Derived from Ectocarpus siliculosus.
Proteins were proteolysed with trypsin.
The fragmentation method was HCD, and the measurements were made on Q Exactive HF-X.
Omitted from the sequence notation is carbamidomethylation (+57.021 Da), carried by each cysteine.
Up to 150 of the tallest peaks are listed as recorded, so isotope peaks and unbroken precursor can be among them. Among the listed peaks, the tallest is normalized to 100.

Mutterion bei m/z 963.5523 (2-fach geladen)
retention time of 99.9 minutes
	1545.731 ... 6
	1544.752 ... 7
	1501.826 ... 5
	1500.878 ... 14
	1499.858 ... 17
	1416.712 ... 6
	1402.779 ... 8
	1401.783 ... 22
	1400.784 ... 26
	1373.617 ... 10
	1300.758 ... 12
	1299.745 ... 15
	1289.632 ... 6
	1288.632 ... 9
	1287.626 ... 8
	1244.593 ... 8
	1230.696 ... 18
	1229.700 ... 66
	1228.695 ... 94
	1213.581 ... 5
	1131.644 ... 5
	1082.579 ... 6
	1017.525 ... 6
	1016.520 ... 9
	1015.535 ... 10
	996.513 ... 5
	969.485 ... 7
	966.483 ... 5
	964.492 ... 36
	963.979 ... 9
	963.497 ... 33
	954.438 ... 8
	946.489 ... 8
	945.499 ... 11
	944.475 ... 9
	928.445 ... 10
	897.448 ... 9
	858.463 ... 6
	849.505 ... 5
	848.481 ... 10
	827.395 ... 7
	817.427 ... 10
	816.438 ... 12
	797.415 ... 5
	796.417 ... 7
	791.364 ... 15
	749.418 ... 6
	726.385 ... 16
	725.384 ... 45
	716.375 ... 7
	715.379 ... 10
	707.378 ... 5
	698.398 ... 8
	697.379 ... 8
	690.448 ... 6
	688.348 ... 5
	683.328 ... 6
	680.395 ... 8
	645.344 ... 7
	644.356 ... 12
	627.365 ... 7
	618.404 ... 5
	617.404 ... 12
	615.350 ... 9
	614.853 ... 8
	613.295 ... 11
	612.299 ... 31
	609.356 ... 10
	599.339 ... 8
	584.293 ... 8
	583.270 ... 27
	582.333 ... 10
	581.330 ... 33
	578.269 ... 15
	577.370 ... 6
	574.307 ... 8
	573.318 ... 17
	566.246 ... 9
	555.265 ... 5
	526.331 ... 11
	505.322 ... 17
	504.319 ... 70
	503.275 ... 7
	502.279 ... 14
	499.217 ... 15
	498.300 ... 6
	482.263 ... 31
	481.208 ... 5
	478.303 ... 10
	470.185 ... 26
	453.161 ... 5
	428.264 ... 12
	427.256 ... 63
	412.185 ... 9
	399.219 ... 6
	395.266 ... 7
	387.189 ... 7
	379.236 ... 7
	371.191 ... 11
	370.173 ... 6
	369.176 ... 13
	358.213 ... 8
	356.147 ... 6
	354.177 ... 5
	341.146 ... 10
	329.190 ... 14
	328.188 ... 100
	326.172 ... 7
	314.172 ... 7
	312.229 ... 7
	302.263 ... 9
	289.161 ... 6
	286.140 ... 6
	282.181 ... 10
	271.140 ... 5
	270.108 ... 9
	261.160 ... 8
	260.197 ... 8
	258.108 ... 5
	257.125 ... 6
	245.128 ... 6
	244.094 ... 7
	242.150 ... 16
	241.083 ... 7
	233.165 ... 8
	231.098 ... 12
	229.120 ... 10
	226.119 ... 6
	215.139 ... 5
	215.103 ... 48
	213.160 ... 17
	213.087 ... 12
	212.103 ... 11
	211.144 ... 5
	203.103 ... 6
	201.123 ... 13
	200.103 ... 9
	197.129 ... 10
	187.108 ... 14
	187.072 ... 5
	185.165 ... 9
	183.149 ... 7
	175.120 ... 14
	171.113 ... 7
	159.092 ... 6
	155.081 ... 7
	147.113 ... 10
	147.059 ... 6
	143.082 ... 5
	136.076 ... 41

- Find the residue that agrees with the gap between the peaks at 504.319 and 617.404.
  The gap is 113.085, which matches leucine or isoleucine (L/I), residue mass 113.084.

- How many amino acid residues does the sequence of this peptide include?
  19 amino acid residues.

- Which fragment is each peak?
  y1	147.113
y2	260.197
y4	504.319
y5	617.404
y11	1131.644
y12	1228.695
y12^2	614.853
y13	1299.745
y14	1400.784
y15	1499.858
b2	215.103
b3	328.188
b4	427.256
b5	526.331
b6	627.365
b6-H2O	609.356
b7-H2O	680.395
b16-H2O	1501.826
a2	187.108
internal APG	226.119
internal GAE	258.108
internal VLV	312.229
internal AEI	314.172
internal IPF	358.213
internal PGSGA	370.173
internal GAEI	371.191
internal PGSGAE	499.217
b3 13C	329.190
y4 13C	505.322
y12^2 13C	615.350
y5 13C	618.404
y12 13C	1229.700
y12 13C2	1230.696
y13 13C	1300.758
y14 13C	1401.783
y14 13C2	1402.779

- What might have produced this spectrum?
  DVLVVTAPGSGAEIIPFLK
Reliability: very strong